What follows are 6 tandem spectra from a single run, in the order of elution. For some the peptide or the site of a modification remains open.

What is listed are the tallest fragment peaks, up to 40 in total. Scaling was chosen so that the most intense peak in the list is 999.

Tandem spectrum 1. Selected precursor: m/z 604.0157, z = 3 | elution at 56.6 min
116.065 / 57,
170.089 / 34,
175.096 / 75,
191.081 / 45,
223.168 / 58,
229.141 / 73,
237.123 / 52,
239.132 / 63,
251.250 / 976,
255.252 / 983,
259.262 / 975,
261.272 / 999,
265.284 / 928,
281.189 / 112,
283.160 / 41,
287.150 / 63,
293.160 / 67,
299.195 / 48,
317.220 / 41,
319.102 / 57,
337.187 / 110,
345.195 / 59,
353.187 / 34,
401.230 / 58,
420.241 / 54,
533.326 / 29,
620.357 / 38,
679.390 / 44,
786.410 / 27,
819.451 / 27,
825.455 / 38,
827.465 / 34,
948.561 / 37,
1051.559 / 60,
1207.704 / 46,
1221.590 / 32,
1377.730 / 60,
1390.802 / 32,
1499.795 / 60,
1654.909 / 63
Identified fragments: 1390.802 y_10; 420.241 b_1; 533.326 b_2; 620.357 b_3
Match: [+304.2071]-DLSSRPAEAQK[+304.2071] 0.90

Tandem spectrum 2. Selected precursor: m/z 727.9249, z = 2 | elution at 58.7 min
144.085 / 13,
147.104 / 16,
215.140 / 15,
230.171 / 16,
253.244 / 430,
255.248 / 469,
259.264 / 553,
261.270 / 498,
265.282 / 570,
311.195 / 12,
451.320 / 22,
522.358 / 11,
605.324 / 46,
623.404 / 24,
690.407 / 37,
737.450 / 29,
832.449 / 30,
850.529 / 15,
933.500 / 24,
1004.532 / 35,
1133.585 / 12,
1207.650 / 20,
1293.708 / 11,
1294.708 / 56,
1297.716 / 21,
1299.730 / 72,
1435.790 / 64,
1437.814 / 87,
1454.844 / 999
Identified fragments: 451.320 y_1; 522.358 y_2; 623.404 y_3; 737.450 y_4; 850.529 y_5; 605.324 b_3; 832.449 b_5; 933.500 b_6; 1004.532 b_7; 1454.844 p
Match: [+304.2071]-GNEINTAK[+304.2071] 0.90

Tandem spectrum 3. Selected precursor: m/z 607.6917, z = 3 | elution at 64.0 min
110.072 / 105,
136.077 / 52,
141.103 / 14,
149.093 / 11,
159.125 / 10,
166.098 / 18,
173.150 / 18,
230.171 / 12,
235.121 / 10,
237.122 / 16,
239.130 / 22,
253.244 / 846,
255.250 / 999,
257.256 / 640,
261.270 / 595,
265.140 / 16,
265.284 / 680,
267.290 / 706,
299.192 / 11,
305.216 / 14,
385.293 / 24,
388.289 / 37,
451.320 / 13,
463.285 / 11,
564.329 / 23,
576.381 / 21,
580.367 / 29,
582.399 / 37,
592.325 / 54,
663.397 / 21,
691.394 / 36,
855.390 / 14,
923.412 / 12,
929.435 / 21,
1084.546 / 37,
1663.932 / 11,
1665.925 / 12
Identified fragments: 451.320 y_1; 580.367 y_2; 1084.546 y_6; 136.077 imm Y; 305.216 cleaved tag
Match: [+304.2071]-K[+304.2071]PYEDEK[+304.2071] 0.90

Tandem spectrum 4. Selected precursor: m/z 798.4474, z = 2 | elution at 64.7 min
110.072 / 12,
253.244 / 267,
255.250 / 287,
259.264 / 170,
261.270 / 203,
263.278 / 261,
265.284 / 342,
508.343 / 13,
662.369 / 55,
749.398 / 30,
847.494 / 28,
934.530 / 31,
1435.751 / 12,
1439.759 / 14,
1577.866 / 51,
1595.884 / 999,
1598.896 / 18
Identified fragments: 508.343 y_2; 847.494 y_5; 934.530 y_6; 662.369 b_3; 749.398 b_4; 1595.884 p
Match: [+304.2071]-LEDSPNQGK[+304.2071] 0.90

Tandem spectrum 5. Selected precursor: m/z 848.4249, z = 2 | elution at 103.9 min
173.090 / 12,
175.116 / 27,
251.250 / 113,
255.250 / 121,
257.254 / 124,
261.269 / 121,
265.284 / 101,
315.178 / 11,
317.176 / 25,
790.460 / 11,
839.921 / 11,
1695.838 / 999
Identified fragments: 175.116 y_1; 790.460 b_5; 839.921 p-NH3++; 1695.838 p
Match: [+304.2071]-ATEALC[+57.0215]WAEGQR 0.60 / another sequence or form 0.40

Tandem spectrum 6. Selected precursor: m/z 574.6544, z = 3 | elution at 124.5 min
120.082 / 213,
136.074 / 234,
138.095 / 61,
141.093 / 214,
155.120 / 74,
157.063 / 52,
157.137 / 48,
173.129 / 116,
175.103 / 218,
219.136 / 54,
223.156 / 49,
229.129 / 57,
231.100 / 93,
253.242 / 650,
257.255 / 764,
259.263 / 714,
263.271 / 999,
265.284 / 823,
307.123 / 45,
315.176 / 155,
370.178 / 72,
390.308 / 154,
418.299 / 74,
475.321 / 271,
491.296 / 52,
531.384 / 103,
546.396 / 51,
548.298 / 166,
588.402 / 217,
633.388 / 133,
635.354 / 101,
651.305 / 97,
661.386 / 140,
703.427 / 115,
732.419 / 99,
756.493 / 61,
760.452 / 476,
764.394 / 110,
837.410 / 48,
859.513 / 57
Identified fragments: 635.354 y_5; 837.410 y_7; 418.299 b_1; 531.384 b_2; 588.402 b_3; 756.493 b_5; 229.129 y_2-NH3; 390.308 a_1; 120.082 imm F
Match: [+304.2071]-ILGPAESDEFLAR 0.90
Likely interfering peptide: [+304.2071]-DAGIANILTYPDR [z=3] - 548.298 b_3; 661.386 b_4; 732.419 b_5; 764.394 y_6

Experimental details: Biological source: Cricetulus griseus. Conditions of this sample: run type: fraction series; strain: CHO-K1 GS; material: cells; extract: tryptic peptides, high pH reversed-phase fraction; fraction: fraction 2. The digestion used trypsin. Data were collected on timsTOF Pro.